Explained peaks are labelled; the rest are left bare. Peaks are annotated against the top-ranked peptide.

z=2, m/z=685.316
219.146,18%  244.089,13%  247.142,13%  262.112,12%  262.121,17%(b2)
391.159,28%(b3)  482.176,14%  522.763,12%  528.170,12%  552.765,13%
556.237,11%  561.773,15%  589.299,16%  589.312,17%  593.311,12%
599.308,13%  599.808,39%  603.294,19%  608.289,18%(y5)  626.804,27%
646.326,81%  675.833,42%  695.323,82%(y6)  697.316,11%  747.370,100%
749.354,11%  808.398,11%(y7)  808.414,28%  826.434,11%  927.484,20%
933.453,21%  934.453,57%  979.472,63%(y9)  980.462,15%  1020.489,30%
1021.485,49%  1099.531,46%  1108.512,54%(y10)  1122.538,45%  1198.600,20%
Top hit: FNEGNISCINMK (probable)
Mods: none
Chemical formula: C57H92N16O19S2
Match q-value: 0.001

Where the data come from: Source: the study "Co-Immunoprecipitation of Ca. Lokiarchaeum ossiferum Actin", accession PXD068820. Biological source: Candidatus Lokiarchaeum ossiferum. Sample conditions: material: formaldehyde-crosslinked cell lysate; treatment: IgG beads (control); extract: immunoprecipitation, on-bead digest. Protease for the digest: trypsin. Tandem mass spectra were obtained on timsTOF HT.